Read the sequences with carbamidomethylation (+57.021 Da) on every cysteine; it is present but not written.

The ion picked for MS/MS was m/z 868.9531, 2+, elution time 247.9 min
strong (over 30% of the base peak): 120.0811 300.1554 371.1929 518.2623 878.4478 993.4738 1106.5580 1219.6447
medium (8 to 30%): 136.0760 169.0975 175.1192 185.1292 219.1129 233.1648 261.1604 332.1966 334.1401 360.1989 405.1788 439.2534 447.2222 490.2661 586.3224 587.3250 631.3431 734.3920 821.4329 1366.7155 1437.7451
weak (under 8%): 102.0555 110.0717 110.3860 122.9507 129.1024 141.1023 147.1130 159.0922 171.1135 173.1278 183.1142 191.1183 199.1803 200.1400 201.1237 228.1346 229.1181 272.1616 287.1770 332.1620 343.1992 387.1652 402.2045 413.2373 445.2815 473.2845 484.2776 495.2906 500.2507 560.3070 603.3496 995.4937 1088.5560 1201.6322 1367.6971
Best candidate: ADIAFLIDGSFNIGQR
Probability: 0.99
PTMs: none
Elemental formula: C78H121N21O24
Precursor error: +1.3 ppm
Bonds covered: 12 of 15
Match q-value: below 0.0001
Protein match: Cochlin (COCH, O43405)
Position in protein: 164-179
Taxon: Homo sapiens
Precursor neutral mass: 1735.892 Da
Peaks accounted for:
120.0811,immonium F
171.1135,internal-IG
175.1192,y1
185.1292,internal-IA
191.1183,internal-AF-28
200.1400,internal-NI-28
201.1237,internal-DI-28
219.1129,internal-AF
228.1346,internal-NI
229.1181,internal-DI
233.1648,internal-FL-28
261.1604,internal-FL
272.1616,a3
300.1554,b3
332.1966,internal-IAF
343.1992,a4
360.1989,y3
371.1929,b4
445.2815,internal-IAFL
447.2222,internal-DIAF
473.2845,y4
490.2661,a5
500.2507,b5-18
518.2623,b5
587.3250,y5
603.3496,a6
631.3431,b6
734.3920,y6
821.4329,y7
878.4478,y8
993.4738,y9
1088.5560,y10-18
1106.5580,y10
1201.6322,y11-18
1219.6447,y11
1366.7155,y12
1437.7451,y13

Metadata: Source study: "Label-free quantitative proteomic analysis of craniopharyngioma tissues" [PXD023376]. The sample is from Homo sapiens. Recorded for this sample: material: tumor tissue; clinical group: adamantinomatous craniopharyngioma. The digestion used trypsin. Spectra were acquired by HCD fragmentation; the instrument was Q Exactive Plus.